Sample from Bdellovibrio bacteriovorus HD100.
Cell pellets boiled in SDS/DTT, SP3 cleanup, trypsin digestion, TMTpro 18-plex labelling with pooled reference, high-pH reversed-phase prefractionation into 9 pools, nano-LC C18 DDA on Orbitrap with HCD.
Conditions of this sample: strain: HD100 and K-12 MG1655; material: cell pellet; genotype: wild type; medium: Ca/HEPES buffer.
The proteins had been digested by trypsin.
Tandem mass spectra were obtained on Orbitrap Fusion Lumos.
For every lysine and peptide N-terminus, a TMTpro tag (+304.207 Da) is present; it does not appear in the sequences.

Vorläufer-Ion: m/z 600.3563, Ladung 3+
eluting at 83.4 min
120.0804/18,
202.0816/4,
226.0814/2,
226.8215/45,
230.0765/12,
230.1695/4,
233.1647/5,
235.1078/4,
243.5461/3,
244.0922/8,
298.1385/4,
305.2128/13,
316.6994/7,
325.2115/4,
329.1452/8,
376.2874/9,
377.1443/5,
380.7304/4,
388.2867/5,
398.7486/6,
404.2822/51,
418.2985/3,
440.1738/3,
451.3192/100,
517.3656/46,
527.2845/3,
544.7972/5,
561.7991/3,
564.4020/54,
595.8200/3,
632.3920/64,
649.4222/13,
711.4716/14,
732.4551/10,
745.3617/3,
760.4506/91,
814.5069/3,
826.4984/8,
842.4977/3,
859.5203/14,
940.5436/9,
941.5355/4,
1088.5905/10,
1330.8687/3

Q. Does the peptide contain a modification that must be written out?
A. No.

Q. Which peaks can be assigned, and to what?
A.
- y1, 451.3192
- y2, 564.4020
- y3, 711.4716
- y4, 826.4984
- y5, 940.5436
- b1, 404.2822
- b2, 517.3656
- b3, 632.3920
- b4, 760.4506
- b5, 859.5203
- b7, 1088.5905
- b5-NH3, 842.4977
- a1, 376.2874
- a4, 732.4551
- internal ND-CO, 202.0816
- internal ND, 230.0765
- internal DQ, 244.0922
- internal VND, 329.1452
- internal NDF, 377.1443
- immonium F, 120.0804
- intact tag, 305.2128

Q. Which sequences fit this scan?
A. VIDQVNDFLK
ID confidence: 99%
Alternatives: nothing close

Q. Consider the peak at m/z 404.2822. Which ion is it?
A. m/z 404.2822 is due to b1, that is, the first residue (V), charge 1+.

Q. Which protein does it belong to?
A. Flagellum-specific ATP synthase (fliI, Q6MHY3), residues 410 to 419.

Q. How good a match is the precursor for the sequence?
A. Error in ppm: -0.8 (calculated m/z 600.3568).